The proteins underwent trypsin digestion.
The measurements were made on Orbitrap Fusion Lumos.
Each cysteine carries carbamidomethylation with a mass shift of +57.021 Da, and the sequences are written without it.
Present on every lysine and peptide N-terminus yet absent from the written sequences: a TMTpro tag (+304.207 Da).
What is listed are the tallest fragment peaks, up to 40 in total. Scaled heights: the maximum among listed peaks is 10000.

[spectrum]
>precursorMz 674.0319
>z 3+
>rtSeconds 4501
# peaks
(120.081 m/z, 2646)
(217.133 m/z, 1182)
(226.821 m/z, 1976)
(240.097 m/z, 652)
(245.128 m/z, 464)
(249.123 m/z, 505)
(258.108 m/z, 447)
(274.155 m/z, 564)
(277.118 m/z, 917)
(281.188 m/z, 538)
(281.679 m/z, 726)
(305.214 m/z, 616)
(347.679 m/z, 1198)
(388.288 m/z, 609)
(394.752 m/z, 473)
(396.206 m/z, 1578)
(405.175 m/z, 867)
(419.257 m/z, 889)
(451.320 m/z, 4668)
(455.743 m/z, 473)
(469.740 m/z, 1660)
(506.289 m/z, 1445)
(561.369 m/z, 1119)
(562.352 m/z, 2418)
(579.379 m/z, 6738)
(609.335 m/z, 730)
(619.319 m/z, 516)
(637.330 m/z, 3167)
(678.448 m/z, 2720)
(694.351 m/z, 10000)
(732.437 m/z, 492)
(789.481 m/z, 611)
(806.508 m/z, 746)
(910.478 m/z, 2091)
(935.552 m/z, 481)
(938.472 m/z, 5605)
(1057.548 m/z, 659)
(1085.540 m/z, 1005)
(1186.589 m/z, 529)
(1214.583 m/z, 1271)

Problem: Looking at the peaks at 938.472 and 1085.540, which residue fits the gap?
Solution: The interval measures 147.068 and matches phenylalanine (F), residue mass 147.068.

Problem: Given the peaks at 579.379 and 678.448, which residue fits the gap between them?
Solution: The separation is 99.069, consistent with valine (V) at residue mass 99.068.

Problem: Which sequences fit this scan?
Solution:
1) NSMGPFFEQVQK (confidence 0.99)

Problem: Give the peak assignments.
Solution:
b4+	694.351
y2+	579.379
b6+	938.472
y1+	451.320
b3+	637.330
y3+	678.448
immonium F	120.081
y2-NH3+	562.352
a6+	910.478
b2+	506.289
b8+	1214.583
internal PF-CO	217.133
y2-H2O+	561.369
b7+	1085.540
internal FE	277.118
b1+	419.257
internal FEQ	405.175
y4+	806.508
a3+	609.335
y2-NH3++	281.679
a7+	1057.548
internal EQ-H2O	240.097
intact tag	305.214
y4-NH3+	789.481
a8+	1186.589
b3-H2O+	619.319
internal FE-CO	249.123
y5+	935.552
internal PF	245.128
internal EQ	258.108

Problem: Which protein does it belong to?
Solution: Protein translocase subunit SecA (secA, Q6MR29), residues 734 to 745.

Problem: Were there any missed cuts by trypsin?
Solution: Zero.

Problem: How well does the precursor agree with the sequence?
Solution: From the calculated m/z, 674.0321, an error of -0.3 ppm follows.

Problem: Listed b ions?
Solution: b1, b2, b3, b4, b6, b7 and b8.